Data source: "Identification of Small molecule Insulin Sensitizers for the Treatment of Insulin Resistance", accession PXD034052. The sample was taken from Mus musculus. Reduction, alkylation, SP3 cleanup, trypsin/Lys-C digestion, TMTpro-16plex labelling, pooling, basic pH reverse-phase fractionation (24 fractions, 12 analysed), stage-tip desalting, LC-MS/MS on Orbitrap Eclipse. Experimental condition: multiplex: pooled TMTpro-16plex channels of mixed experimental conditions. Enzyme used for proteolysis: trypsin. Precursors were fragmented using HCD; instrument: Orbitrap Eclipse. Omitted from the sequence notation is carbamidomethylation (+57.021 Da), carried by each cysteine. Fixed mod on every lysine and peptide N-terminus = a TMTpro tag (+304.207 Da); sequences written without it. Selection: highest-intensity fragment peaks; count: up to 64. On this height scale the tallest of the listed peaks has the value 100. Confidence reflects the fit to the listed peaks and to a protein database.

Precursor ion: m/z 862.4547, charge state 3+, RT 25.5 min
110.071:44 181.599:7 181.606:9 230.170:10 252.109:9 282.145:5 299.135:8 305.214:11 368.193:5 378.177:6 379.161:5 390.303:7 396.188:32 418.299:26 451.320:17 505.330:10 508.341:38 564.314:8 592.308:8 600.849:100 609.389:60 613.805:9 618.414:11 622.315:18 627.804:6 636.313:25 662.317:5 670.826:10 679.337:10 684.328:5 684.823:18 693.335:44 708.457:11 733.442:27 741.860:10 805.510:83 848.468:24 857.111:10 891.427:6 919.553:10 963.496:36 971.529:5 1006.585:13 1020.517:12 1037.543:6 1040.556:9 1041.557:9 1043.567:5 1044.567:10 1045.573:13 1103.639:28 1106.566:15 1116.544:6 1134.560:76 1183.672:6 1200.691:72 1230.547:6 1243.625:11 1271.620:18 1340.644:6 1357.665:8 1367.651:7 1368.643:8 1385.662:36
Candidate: LSLDDDGNHNPPSNPVTGK, 99%
Mods: only the fixed ones | Formula: C98[13C]14H179N27[15N]4O38 | Calculated mass: 2584.3378 Da | Explained intensity: 84% | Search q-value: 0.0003 | Protein: Bridge-like lipid transfer protein family member 3B (Bltp3b, A2RSJ4) | Residues: 1019-1037 | Precursor neutral mass: 2584.342 Da | Order not fixed by the main ion series: none
Interpreted peaks: 451.320 (y(1)); 508.341 (y(2)); 609.389 (y(3)); 708.457 (y(4)); 805.510 (y(5)); 919.553 (y(6)); 1006.585 (y(7)); 1103.639 (y(8)); 1200.691 (y(9)); 600.849 (y(9) 2+); 418.299 (b(1)); 505.330 (b(2)); 618.414 (b(3)); 733.442 (b(4)); 848.468 (b(5)); 963.496 (b(6)); 1020.517 (b(7)); 1134.560 (b(8)); 1271.620 (b(9)); 636.313 (b(9) 2+); 1385.662 (b(10)); 693.335 (b(10) 2+); 741.860 (b(11) 2+); 1183.672 (y(9)-NH3); 1116.544 (b(8)-H2O); 627.804 (b(9)-NH3 2+); 1367.651 (b(10)-H2O); 1368.643 (b(10)-NH3); 684.328 (b(10)-H2O 2+); 684.823 (b(10)-NH3 2+); 390.303 (a(1)); 1106.566 (a(8)); 1243.625 (a(9)); 1357.665 (a(10)); 252.109 (internal NH); 282.145 (internal PPS); 299.135 (internal PSN); 396.188 (internal NPPS); 592.308 (internal PPSNPV); 110.071 (Imm-H); 305.214 (tag ion)